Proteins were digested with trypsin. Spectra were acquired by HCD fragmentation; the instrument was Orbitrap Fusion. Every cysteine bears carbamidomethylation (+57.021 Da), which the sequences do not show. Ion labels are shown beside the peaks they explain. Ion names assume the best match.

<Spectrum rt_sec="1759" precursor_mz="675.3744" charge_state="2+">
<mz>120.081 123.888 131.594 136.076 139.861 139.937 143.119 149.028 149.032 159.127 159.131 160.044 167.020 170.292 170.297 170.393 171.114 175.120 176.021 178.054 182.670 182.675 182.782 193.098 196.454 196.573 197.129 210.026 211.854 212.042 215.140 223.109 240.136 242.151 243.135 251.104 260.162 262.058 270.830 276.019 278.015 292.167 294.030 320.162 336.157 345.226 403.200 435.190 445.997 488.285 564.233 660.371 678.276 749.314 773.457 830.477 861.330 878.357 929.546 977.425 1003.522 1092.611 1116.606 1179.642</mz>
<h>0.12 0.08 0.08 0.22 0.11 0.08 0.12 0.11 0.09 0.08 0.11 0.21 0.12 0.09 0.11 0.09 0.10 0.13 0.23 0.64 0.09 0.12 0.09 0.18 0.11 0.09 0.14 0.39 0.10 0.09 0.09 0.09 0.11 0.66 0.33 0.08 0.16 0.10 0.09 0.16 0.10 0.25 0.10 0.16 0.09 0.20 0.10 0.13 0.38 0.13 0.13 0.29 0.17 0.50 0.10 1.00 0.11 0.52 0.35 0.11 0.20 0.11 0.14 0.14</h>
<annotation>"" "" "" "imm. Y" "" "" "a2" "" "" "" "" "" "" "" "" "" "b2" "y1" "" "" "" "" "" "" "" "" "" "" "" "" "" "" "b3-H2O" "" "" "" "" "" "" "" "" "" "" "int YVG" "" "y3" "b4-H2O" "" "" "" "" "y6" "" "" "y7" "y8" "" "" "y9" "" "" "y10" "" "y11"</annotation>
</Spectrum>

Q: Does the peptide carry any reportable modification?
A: No, nothing to report.

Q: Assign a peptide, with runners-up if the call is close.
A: {"GLSYVGISLDGLR": 0.99}

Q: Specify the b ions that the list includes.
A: b2.

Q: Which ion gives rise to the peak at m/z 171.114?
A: At m/z 171.114 the ion is b2, which denotes the first 2 residues (GL), charge 1+.